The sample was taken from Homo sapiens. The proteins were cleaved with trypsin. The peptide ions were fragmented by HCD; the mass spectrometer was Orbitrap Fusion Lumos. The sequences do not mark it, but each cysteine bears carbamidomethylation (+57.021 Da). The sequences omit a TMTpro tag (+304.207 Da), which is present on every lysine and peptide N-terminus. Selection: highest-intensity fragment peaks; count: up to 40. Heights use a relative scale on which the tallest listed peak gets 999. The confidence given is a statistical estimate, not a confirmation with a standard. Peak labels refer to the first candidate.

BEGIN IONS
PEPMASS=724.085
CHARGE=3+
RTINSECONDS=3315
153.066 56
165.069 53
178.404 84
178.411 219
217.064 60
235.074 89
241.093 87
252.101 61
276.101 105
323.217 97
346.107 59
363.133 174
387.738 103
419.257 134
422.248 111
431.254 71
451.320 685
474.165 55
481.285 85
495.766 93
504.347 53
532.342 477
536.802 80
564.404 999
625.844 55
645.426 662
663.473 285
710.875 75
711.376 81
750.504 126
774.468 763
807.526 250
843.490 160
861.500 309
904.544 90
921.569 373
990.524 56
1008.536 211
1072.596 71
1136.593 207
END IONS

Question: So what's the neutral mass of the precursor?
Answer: In daltons, 2169.233, from (m/z − 1.00728) × 3.

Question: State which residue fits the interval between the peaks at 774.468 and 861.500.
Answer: The gap comes to 87.032. The residue that fits is serine (S), residue mass 87.032.

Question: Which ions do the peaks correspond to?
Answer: y1 at 451.32; y2 at 564.40; y3 at 663.47; y4 at 750.50; y5 at 807.53; y6 at 921.57; b1 at 419.26; b2 at 532.34; b3 at 645.43; b4 at 774.47; b5 at 861.50; b6 at 1008.54; b7 at 1136.59; y6-NH3 at 904.54; b5-H2O at 843.49; b6-H2O at 990.52; b7-CH4SO at 1072.60; a2 at 504.35; SM[Oxidation]-H2O internal at 217.06; SM[Oxidation] internal at 235.07; M[Oxidation]Q internal at 276.10; SM[Oxidation]Q internal at 363.13

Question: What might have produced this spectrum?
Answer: NLIESM[Oxidation]QINGSVLK
Est. probability: 99%